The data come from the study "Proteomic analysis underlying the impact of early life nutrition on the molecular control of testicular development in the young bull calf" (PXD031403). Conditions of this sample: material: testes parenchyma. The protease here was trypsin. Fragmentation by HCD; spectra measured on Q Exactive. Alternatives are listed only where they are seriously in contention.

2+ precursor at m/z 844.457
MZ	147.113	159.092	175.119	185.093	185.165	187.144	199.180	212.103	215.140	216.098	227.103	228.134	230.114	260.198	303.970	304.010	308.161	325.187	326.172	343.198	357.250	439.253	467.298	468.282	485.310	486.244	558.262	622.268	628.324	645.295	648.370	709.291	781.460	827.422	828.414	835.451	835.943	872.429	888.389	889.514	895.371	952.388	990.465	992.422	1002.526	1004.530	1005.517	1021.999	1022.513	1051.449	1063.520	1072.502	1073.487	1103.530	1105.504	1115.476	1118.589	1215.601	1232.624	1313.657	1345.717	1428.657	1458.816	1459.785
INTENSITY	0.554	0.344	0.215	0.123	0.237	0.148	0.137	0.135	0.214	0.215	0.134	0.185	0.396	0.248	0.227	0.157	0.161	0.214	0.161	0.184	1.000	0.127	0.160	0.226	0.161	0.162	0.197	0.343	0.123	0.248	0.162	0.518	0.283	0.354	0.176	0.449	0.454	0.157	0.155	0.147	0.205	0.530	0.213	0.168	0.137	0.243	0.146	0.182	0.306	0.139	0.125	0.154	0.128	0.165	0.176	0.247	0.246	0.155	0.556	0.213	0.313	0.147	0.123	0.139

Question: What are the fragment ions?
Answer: 147.113 = y1+ +K | 260.198 = y2+ +L | 357.250 = y3+ +P | 485.310 = y4+ +Q | 648.370 = y5+ +Y | 889.514 = y7+ +QL | 1004.530 = y8+ +D | 1118.589 = y9+ +N | 1232.624 = y10+ +N | 1345.717 = y11+ +L | 1458.816 = y12+ +L | 230.114 = b2+ +QT | 343.198 = b3+ +L | 467.298 = y4-H2O+ | 468.282 = y4-NH3+ | 1215.601 = y10-NH3+ | 212.103 = b2-H2O+ | 325.187 = b3-H2O+ | 326.172 = b3-NH3+ | 439.253 = b4-NH3+ | 1022.513 = b9-H2O+ | 1313.657 = b11-H2O+ | 835.451 = precursor-H2O++ | 835.943 = precursor-NH3++ | 187.144 = internal-TL-CO | 215.140 = internal-TL | 228.134 = internal-LN

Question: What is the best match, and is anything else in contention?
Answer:
* QTLLNNDQLYQPLK 0.99

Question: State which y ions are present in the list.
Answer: y1, y2, y3, y4, y5, y7, y8, y9, y10, y11 and y12.

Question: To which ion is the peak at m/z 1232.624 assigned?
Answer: Peak m/z 1232.624 -> y10+: the last 10 residues (NNDQLYQPLK), charge 1+.